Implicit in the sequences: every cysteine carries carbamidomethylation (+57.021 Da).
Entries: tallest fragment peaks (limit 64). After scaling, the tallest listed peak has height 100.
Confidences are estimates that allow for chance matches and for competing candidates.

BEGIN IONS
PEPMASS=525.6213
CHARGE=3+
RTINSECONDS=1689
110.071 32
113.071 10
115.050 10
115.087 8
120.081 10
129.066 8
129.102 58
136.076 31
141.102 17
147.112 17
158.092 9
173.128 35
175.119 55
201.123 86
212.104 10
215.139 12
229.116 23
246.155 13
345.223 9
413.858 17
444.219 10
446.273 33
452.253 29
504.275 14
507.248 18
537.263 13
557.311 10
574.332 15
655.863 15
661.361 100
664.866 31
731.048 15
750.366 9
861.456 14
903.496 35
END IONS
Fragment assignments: y1 +R at 175.119, y2 +A at 246.155, y3 +V at 345.223, y4 +T at 446.273, y5 +Q at 574.332, y6 +S at 661.361, y7 +K(gg) at 903.496, y7^2 at 452.253, b2 +VE at 229.116, y1-NH3 at 158.092, y11-H2O^2 at 664.866, a2 at 201.123, internal-TL at 215.139
Rank 1: VEQTTLK(gg)SQTVAR
Conf.: 0.99
Could also be: -
Modified residues: a diglycine remnant of ubiquitin on K7; Molecular formula: C65H115N21O24; Theoretical neutral mass: 1573.8424 Da; Error: -0.2 ppm; Matched intensity: 54%; Cleavages seen: 8 of 12; Organism: Mus musculus; Precursor neutral mass: 1573.842 Da; Order not fixed by the main ion series: V1-E2, Q3-L6

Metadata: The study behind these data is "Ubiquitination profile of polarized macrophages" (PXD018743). The sample comes from Mus musculus. Experimental condition: material: macrophages; treatment: vehicle (PBS); extract: K-ε-GG ubiquitin remnant peptide enrichment. The digestion used trypsin. Fragmentation was carried out by HCD, with Q Exactive as the instrument.